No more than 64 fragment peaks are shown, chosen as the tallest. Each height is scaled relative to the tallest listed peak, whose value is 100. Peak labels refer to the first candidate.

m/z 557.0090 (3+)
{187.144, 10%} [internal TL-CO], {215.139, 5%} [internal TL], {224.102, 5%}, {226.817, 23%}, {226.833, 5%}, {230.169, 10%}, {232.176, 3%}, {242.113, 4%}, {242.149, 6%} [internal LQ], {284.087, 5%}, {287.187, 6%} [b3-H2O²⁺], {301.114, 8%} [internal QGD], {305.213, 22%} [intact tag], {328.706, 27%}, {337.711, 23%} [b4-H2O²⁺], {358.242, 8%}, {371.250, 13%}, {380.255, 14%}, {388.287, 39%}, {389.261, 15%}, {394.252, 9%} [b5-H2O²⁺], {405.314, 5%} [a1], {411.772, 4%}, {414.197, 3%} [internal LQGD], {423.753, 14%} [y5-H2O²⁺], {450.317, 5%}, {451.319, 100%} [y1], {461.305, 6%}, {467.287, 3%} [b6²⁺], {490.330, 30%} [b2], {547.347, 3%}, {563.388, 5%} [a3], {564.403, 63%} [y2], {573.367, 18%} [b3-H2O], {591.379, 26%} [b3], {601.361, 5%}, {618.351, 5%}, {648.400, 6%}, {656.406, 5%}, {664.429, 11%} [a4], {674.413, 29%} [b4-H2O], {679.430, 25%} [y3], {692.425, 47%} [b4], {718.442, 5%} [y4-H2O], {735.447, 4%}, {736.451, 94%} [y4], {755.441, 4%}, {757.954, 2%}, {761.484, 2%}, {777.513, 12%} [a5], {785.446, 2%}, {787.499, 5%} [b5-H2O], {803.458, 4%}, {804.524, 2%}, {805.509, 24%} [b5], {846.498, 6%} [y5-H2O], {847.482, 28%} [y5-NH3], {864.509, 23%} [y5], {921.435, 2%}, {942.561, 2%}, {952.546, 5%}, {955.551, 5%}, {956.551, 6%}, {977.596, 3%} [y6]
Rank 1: K(+304.21)GTTLQGDLK(+304.21) 0.98
Cleavages seen: 8 of 9; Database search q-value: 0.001; Neutral mass: 1668.005 Da; Order not fixed by the main ion series: K1-G2

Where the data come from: The protein sample was treated with trypsin for digestion. Instrument used: Orbitrap Fusion Lumos.